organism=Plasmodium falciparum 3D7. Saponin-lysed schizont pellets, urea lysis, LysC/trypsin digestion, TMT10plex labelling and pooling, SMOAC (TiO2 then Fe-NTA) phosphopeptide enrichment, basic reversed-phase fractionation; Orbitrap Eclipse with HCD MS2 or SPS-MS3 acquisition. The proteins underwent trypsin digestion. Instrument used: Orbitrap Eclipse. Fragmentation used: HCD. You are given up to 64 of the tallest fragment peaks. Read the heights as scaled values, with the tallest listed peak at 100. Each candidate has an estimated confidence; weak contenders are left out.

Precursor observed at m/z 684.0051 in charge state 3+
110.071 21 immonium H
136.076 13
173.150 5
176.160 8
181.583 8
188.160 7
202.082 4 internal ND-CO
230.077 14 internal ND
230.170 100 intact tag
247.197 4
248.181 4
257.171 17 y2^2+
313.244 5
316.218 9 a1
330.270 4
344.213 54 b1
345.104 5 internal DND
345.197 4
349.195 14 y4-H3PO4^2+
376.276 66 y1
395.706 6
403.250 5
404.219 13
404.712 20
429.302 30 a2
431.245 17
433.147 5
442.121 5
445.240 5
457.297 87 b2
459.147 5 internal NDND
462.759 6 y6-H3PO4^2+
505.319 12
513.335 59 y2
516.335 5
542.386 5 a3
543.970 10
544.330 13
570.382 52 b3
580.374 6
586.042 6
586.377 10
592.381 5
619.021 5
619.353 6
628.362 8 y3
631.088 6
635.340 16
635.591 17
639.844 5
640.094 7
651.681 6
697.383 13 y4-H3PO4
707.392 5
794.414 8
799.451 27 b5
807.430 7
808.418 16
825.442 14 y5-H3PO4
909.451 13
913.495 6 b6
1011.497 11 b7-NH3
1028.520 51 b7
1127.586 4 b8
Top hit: (tmt)-NIINDNDVQS(ph)DHK(tmt) [0.99]
Modified residues: a TMT 6/10/11-plex tag on the N-terminus, phosphorylation on S10 and a TMT 6/10/11-plex tag on K13 | Formula: C77[13C]8H139N22[15N]2O32P | Precursor mass error: +0.0 ppm | Intensity explained: 68% | Bonds covered: 10 of 12 | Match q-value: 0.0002 | Taxon: Plasmodium falciparum | Neutral mass: 2048.993 Da